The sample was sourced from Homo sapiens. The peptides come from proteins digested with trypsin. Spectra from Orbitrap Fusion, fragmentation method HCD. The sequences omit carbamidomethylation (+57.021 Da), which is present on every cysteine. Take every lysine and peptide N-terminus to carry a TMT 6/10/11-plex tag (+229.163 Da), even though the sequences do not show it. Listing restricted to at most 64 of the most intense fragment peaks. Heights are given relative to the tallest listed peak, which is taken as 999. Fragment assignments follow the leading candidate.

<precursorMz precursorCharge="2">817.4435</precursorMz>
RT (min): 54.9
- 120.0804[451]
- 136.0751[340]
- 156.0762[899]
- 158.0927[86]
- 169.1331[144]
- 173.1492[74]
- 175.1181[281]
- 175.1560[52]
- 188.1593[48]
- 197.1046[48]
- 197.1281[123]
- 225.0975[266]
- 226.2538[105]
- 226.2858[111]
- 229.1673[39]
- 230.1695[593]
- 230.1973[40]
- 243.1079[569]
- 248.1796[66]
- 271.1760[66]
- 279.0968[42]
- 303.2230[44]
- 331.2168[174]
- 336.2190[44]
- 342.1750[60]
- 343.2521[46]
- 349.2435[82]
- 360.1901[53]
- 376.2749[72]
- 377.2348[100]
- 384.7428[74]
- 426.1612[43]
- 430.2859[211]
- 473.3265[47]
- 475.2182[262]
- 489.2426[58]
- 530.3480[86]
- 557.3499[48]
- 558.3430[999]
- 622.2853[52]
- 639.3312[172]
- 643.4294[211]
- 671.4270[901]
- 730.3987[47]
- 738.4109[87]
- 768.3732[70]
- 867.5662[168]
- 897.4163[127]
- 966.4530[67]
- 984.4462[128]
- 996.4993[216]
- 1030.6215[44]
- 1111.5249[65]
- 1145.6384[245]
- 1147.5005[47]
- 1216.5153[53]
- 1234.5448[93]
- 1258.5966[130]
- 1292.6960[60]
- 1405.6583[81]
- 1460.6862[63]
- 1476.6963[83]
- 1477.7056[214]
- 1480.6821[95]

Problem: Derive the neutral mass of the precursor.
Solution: Using (m/z − 1.00728) × 2, the mass is 1632.872 Da.

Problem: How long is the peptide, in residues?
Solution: A total of 12 residues.

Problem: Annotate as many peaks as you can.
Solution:
* 558.3430 = b3
* 671.4270 = b4
* 156.0762 = y1
* 230.1695 = whole tag
* 243.1079 = y2
* 120.0804 = imm F
* 136.0751 = imm Y
* 225.0975 = y2-H2O
* 475.2182 = internal PVYD
* 1145.6384 = b8
* 430.2859 = b2
* 643.4294 = a4
* 331.2168 = b1
* 169.1331 = internal PV-CO
* 197.1281 = internal PV
* 530.3480 = a3
* 342.1750 = y3
* 1292.6960 = b9
* 489.2426 = y4
* 360.1901 = internal PVY
* 622.2853 = internal PVYDF
* 1030.6215 = b7
* 303.2230 = a1
* 426.1612 = internal YDF
* 279.0968 = internal YD

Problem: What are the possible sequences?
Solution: TVQIPVYDFVSH [99%]